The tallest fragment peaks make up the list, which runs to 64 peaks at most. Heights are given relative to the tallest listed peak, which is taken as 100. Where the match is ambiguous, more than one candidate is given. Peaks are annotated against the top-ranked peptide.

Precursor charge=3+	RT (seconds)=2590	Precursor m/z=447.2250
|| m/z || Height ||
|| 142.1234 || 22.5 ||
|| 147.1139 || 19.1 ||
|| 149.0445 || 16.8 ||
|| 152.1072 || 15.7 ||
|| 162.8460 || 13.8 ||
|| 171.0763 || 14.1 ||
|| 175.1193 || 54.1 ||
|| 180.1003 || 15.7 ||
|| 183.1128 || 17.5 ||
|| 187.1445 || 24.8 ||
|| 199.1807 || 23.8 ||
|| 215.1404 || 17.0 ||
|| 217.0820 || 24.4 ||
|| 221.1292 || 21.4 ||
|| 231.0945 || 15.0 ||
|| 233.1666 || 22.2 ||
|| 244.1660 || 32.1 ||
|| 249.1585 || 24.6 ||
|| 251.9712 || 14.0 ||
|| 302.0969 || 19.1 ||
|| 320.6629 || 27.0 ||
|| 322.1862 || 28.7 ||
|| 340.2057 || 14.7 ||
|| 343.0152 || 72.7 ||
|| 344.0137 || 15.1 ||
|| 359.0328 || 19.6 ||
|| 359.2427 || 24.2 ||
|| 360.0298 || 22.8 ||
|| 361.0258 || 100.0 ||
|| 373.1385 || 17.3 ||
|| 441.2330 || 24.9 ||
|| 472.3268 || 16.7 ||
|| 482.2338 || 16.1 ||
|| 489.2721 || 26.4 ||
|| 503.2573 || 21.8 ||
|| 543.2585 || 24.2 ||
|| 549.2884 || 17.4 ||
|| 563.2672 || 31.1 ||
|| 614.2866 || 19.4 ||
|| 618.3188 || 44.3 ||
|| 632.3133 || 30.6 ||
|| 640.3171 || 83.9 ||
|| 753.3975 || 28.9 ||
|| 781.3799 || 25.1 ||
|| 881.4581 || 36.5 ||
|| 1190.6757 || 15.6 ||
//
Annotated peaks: 640.3171 = y5, 175.1193 = y1, 881.4581 = y8, 563.2672 = y10++, 753.3975 = y6, 322.1862 = internal AIH, 320.6629 = y5++, 441.2330 = y8++, 187.1445 = a2, 503.2573 = y4, 302.0969 = internal DEG, 373.1385 = internal DEGA, 215.1404 = b2
Best hit: LTDEGAIHVNDR - confident, 99%
Mods: none
Molecular formula: C55H90N18O21
Calculated monoisotopic mass: 1338.6528 Da
Precursor mass error: +0.3 ppm
Matched intensity: 34%
Bonds covered: 6 of 11
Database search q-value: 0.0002
From protein: SEC24 homolog B, COPII coat complex component (Sec24b, Q80ZX0)
Protein positions: 1110-1121
Taxon: Mus musculus
Observed mass: 1338.653 Da
Residues the ladder does not order: L1-T2, D3-E4, G5-A6, V9-D11

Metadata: Origin (species): Mus musculus. Digestion was done with trypsin. For these measurements the instrument was Orbitrap Exploris 480 and fragmentation was done by HCD.